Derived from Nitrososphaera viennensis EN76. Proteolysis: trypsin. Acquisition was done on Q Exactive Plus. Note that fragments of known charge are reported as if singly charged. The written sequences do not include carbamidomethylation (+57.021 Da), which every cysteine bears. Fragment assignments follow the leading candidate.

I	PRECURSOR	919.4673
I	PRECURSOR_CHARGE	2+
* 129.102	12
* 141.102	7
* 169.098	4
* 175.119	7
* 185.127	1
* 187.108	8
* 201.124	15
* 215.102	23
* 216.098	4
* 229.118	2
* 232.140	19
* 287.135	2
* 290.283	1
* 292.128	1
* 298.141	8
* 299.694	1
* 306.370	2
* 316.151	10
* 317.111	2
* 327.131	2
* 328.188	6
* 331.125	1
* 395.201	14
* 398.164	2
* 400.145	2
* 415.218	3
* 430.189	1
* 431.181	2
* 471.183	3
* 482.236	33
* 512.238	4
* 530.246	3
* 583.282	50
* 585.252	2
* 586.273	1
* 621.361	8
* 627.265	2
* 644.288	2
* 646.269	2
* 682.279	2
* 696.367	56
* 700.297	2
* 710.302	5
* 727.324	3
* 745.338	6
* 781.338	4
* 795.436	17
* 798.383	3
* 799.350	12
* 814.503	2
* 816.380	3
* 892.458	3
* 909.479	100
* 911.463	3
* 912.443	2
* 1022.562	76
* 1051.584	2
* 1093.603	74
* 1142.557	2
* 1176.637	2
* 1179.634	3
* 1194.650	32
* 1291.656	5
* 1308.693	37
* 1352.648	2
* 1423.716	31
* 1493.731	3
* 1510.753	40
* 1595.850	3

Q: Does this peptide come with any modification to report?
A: No modifications to list.

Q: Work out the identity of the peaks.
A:
175.119 y1 +R
232.140 y2 +G
395.201 y3 +Y
482.236 y4 +S
583.282 y5 +T
696.367 y6 +L
795.436 y7 +V
909.479 y8 +N
1022.562 y9 +I
1093.603 y10 +A
1194.650 y11 +T
1308.693 y12 +N
1423.716 y13 +D
1510.753 y14 +S
215.102 b2 +VD
328.188 b3 +L
415.218 b4 +S
530.246 b5 +D
644.288 b6 +N
745.338 b7 +T
816.380 b8 +A
1142.557 b11 +INV
892.458 y8-NH3
1176.637 y11-H2O
1291.656 y12-NH3
1493.731 y14-NH3
512.238 b5-H2O
627.265 b6-NH3
727.324 b7-H2O
799.350 b8-NH3
187.108 a2
185.127 int(AI)
201.124 int(LS)
216.098 int(NT)
229.118 int(DL)
287.135 int(NTA)
298.141 int(DLS-H2O)
316.151 int(DLS)
317.111 int(SDN)
331.125 int(DNT)

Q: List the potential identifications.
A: VDLSDNTAINVLTSYGR, probability 99%